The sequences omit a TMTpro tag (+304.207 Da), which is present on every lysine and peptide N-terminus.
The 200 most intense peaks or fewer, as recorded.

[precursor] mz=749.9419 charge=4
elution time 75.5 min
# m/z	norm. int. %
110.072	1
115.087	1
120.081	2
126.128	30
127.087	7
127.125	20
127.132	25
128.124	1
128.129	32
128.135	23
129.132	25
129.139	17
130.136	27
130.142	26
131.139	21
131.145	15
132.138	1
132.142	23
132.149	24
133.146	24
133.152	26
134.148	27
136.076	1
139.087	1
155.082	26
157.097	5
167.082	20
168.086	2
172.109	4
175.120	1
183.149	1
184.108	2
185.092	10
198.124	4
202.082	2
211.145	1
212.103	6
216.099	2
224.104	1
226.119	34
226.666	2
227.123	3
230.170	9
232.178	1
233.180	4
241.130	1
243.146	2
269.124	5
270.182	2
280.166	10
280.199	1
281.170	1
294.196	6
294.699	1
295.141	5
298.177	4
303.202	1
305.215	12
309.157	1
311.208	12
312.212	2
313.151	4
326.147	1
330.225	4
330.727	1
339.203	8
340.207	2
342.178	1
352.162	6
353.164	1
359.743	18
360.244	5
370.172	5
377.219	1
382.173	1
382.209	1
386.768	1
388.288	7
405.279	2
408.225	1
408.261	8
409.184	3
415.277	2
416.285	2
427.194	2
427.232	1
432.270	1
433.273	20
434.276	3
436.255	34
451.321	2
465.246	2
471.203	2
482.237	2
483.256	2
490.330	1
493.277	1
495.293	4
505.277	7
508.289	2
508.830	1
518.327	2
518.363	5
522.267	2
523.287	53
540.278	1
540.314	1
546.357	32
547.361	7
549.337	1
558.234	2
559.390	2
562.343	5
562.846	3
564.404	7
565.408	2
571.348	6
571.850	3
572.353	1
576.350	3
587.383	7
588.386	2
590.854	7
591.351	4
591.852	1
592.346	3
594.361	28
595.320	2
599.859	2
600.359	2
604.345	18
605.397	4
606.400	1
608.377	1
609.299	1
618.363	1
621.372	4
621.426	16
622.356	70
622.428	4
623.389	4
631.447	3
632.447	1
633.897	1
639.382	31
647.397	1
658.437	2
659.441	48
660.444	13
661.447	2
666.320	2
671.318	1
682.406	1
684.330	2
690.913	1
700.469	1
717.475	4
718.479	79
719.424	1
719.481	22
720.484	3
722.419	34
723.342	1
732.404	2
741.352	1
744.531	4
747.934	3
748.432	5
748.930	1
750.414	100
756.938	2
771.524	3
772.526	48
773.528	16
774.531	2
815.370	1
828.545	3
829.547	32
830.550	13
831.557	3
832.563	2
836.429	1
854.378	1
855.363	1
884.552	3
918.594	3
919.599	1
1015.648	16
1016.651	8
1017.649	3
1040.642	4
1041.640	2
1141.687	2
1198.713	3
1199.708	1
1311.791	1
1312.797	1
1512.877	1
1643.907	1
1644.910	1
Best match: QILLGPNTGLSGGMPGALPSLPGKI
Estimated confidence: very strong
PTMs: only the fixed ones; Elemental formula: C123[13C]14H232N30[15N]4O37S; Bond coverage: 17 of 24; Protein: Mitochondrial import receptor subunit TOM22 homolog (TOMM22, Q9NS69); Residues: 118-142; Protein's organism: Homo sapiens; Neutral mass: 2995.738 Da; Order not shown by the fragments: P6-N7, S11-G13, P15-L18, K24-I25
Assignments:
y4	718.479
int(PGALPS)	523.287
b4	772.526
b3	659.441
int(PGALP)	436.255
int(PGA)	226.119
b5	829.547
b2	546.357
reporter ion	128.129
reporter ion	126.128
reporter ion	130.136
reporter ion	134.148
reporter ion	130.142
reporter ion	133.152
reporter ion	129.132
reporter ion	127.132
reporter ion	133.146
reporter ion	132.149
reporter ion	132.142
reporter ion	128.135
y4 13C	719.481
reporter ion	131.139
reporter ion	127.125
b1	433.273
y4++	359.743
reporter ion	129.139
y3	621.426
y7	1015.648
b4 13C	773.528
reporter ion	131.145
b3 13C	660.444
b5 13C	830.550
tag ion	305.215
int(LPS-H2O)	280.166
int(PGAL)	339.203
y7 13C	1016.651
y2	564.404
b2 13C	547.361
int(PGK)	587.383
y4++ 13C	360.244
int(GPNT)	370.172
a2	518.363
int(GPN)	269.124
int(PNT-H2O)	295.141
b7	1040.642
y3 13C	622.428
int(LPS)	298.177
int(PNT)	313.151
a4	744.531
b9	1198.713
b5 13C2	831.557
y4 13C2	720.484
a3	631.447
y6	918.594
int(PGA) 13C	227.123
int(PSLPGK)	884.552
y7 13C2	1017.649
b1 13C	434.276
int(SGG)	202.082
a1	405.279
int(PGAL) 13C	340.207
b8	1141.687
y5++	416.285
b4 13C2	774.531
b7 13C	1041.640
int(PGK) 13C	588.386
b5 13C3	832.563
int(PNTGL)	483.256
b3 13C2	661.447
y2 13C	565.408
b14 13C	1644.910
b10 13C	1312.797
int(LPS-H2O) 13C	281.170
reporter ion	128.124
a3 13C	632.447
y6 13C	919.599
b14	1643.907
b13	1512.877
b10	1311.791
b9 13C	1199.708
y4-H2O	700.469
int(LGPN)	382.209
reporter ion	132.138

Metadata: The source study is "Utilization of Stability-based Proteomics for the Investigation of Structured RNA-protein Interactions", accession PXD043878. The sample was prepared from Homo sapiens. Recorded for this sample: strain: LNCaP; material: nuclear lysate. Protein cleavage by trypsin. Recorded with HCD fragmentation (instrument: Orbitrap Exploris 480).